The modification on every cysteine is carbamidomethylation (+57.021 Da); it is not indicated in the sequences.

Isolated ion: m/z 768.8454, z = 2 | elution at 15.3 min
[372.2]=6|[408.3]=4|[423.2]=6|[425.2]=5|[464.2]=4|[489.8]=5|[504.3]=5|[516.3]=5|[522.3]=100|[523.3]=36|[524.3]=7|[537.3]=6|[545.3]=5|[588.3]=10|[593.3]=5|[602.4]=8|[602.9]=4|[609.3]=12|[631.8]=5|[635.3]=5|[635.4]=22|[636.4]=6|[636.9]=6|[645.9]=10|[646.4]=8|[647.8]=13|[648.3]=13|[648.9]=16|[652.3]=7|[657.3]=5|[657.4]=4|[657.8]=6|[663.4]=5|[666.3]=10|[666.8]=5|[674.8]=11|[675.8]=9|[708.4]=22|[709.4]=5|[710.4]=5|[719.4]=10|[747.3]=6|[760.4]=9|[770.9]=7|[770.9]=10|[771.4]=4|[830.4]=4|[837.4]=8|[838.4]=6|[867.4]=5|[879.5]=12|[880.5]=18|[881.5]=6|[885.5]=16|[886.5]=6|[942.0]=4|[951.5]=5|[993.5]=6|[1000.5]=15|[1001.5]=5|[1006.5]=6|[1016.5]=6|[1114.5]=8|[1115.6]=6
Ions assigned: b4+ = 423.2; y3+ = 425.2; y4-H2O+ = 504.3; y4+ = 522.3; y4+ iso1 = 523.3; b5+ = 537.3; y5+ = 635.4; y5+ iso1 = 636.4; b6+ = 652.3; y11++ = 674.8; y7-H2O+ = 867.4; y7+ = 885.5; y7+ iso1 = 886.5; y8+ = 1000.5; y8+ iso1 = 1001.5; y9+ = 1114.5; y9+ iso1 = 1115.6
Likeliest peptide: TSSFNDSYLPYDK
Match probability: 99%
Modified residues: none | Formula: C69H97N15O25 | Theoretical neutral mass: 1535.6780 Da | Bond coverage: 7 of 12 | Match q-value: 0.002 | From protein: Restriction of telomere capping protein 1 (RTC1, Q08281) | Measured neutral mass: 1535.676 Da | Residues whose order the peaks leave open: T1-S2, S3-F4, S7-Y8, Y11-K13

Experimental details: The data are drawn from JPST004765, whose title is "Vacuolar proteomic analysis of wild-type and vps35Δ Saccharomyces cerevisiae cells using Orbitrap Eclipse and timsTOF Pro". Derived from Saccharomyces cerevisiae. Experimental condition: strain: BY4741; material: isolated vacuoles; genotype: vps35 deletion; time: stationary phase. Enzyme used for proteolysis: trypsin. Expect fragment mass errors of up to 0.5 m/z.